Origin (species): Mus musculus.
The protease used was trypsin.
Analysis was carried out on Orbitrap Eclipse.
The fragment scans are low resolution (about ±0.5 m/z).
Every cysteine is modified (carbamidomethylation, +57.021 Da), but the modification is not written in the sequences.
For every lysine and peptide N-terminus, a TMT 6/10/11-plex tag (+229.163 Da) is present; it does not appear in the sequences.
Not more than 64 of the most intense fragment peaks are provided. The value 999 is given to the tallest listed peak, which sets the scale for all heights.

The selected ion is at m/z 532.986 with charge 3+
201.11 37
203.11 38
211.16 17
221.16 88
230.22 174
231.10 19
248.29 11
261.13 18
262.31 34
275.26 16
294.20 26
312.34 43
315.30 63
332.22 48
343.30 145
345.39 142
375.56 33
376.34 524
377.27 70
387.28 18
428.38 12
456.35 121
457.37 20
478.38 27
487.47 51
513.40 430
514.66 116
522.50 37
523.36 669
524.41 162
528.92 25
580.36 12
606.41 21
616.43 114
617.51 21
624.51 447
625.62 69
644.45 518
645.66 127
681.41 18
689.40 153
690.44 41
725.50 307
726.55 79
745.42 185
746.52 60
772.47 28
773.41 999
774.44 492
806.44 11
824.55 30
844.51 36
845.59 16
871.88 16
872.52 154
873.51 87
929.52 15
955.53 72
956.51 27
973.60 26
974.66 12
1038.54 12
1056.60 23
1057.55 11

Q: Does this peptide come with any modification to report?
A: No.

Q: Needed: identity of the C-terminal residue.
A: The residue is lysine (K).

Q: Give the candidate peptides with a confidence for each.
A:
#1 ILGMEVTTFK (prob. 0.99)

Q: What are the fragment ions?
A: {"y2(2+)": 262.31, "a1": 315.30, "b1": 343.30, "y1": 376.34, "y1+i": 377.27, "b2": 456.35, "b2+i": 457.37, "b7-H2O(2+)": 478.38, "b7(2+)": 487.47, "b3": 513.40, "y2": 523.36, "y2+i": 524.41, "b8-H2O(2+)": 528.92, "y3-H2O": 606.41, "a4": 616.43, "y3": 624.51, "y3+i": 625.62, "b4": 644.45, "y4": 725.50, "y4+i": 726.55, "b5": 773.41, "b5+i": 774.44, "y5": 824.55, "b6": 872.52, "b6+i": 873.51, "b7-H2O": 955.53, "b7-H2O+i": 956.51, "b7": 973.60, "b7+i": 974.66, "b8-H2O": 1056.60, "b8-H2O+i": 1057.55}

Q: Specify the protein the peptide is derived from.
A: Glyoxalase domain-containing protein 5 (Glod5, Q9D8I3), residues 46 to 55.

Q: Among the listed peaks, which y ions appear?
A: y1, y2, y3, y4 and y5.

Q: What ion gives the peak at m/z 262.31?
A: m/z: 262.31 | Ion: y2(2+) | Description: the last 2 residues (FK), charge 2+

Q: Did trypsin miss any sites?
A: The peptide contains none.